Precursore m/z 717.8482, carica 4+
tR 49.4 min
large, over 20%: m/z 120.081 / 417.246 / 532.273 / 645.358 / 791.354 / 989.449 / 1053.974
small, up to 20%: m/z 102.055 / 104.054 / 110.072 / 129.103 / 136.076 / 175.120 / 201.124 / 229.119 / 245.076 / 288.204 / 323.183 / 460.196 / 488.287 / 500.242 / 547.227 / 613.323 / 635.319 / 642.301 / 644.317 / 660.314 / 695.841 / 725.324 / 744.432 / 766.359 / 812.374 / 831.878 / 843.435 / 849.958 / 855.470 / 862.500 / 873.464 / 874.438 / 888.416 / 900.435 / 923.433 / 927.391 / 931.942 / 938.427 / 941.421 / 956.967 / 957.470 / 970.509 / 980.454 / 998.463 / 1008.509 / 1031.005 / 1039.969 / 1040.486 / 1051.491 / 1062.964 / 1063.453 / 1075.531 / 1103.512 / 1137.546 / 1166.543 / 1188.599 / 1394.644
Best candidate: EPGGHSIMFLDIDHMISDEVLDEIR
Conf.: fairly confident
PTMs: none | Molecular formula: C124H194N32O42S2 | Bonds covered: 11 of 24 | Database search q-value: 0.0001 | Taxon: Methanococcus maripaludis | Observed mass: 2867.364 Da
Fragment assignments:
ion	m/z
a1	102.055
immonium M	104.054
immonium H	110.072
immonium F	120.081
y1	175.120
internal-SI	201.124
internal-LD	229.119
internal-DE	245.076
y2	288.204
y5²⁺	323.183
y3	417.246
b5-H2O	460.196
y4	532.273
b6-H2O	547.227
y5	645.358
b7-H2O	660.314
y6	744.432
b14-H2O²⁺	766.359
b8-H2O	791.354
b15-H2O²⁺	831.878
y7-H2O	855.470
y7	873.464
b16-H2O²⁺	888.416
y15²⁺	900.435
b17-H2O²⁺	931.942
b9-H2O	938.427
y16²⁺	956.967
y16²⁺ 13C	957.470
b18-H2O²⁺	989.449
b18²⁺	998.463
b10-H2O	1051.491
b19-H2O²⁺	1053.974
b19²⁺	1062.964
y9	1075.531
b20-H2O²⁺	1103.512
b11-H2O	1166.543
y10	1188.599
b13-H2O	1394.644

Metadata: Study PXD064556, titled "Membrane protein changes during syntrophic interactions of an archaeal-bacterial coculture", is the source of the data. Species listed for the study: Nitratidesulfovibrio vulgaris str. Hildenborough and Methanococcus maripaludis S2. Sample conditions: treatment: monoculture; material: whole cells; medium: CCMA medium, anaerobic, 37 °C; time: stationary phase. Digestion enzyme: trypsin. Instrument and fragmentation method: Orbitrap Exploris 480, HCD.